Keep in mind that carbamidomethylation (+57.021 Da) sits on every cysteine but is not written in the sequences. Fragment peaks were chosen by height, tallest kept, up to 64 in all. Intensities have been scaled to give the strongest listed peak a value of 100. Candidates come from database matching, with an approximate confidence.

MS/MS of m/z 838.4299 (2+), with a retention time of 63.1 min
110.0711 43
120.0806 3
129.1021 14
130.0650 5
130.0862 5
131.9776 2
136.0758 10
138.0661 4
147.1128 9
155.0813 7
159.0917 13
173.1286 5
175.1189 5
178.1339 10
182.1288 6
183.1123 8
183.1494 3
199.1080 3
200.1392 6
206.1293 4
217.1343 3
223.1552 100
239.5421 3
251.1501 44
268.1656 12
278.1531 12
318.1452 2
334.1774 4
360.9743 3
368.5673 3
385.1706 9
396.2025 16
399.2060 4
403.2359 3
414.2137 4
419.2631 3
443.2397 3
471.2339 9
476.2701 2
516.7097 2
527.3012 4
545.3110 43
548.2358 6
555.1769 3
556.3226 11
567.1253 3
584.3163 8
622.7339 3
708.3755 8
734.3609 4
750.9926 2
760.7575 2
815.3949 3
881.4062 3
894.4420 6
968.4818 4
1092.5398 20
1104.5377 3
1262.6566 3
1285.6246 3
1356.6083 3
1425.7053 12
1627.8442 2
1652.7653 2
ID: HIYGLPTGEYPGLMK
Confidence: confident
Next best: none in contention
Modifications: none
Formula: C78H118N18O21S
Calculated mass: 1674.8440 Da
Precursor mass error: +0.8 ppm
Backbone bonds with an ion: 10 of 14
Protein match: Peroxisomal sarcosine oxidase (PIPOX, Q9P0Z9)
Neutral mass: 1674.845 Da
Order taken from the database: H1-I2, P6-T7, G8-E9, P11-G12
Matched peaks:
110.0711 43 Imm-H
120.0806 3 unknown
129.1021 14 y(1)-H2O
130.0650 5 unknown
130.0862 5 y(1)-NH3
131.9776 2 unknown
136.0758 10 Imm-Y
138.0661 4 unknown
147.1128 9 y(1)
155.0813 7 internal PG
159.0917 13 unknown
173.1286 5 unknown
175.1189 5 unknown
178.1339 10 unknown
182.1288 6 unknown
183.1123 8 unknown
183.1494 3 unknown
199.1080 3 internal PT
200.1392 6 unknown
206.1293 4 unknown
217.1343 3 unknown
223.1552 100 a(2)
239.5421 3 unknown
251.1501 44 b(2)
268.1656 12 internal GLP
278.1531 12 y(2)
318.1452 2 internal YPG
334.1774 4 internal IYG
360.9743 3 unknown
368.5673 3 unknown
385.1706 9 internal PTGE
396.2025 16 b(3)-H2O
399.2060 4 internal PGLM
403.2359 3 unknown
414.2137 4 b(3)
419.2631 3 unknown
443.2397 3 a(4)
471.2339 9 b(4)
476.2701 2 unknown
516.7097 2 unknown
527.3012 4 unknown
545.3110 43 y(5)
548.2358 6 internal PTGEY
555.1769 3 unknown
556.3226 11 a(5)
567.1253 3 unknown
584.3163 8 b(5)
622.7339 3 unknown
708.3755 8 y(6)
734.3609 4 unknown
750.9926 2 unknown
760.7575 2 unknown
815.3949 3 unknown
881.4062 3 unknown
894.4420 6 y(8)
968.4818 4 b(9)
1092.5398 20 y(10)
1104.5377 3 unknown
1262.6566 3 y(12)
1285.6246 3 b(12)
1356.6083 3 unknown
1425.7053 12 y(13)
1627.8442 2 unknown
1652.7653 2 unknown

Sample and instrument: Material from Homo sapiens was analysed. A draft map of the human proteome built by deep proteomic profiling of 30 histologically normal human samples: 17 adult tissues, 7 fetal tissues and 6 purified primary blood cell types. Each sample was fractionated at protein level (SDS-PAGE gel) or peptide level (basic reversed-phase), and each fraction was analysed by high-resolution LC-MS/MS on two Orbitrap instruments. Fragmentation = HCD.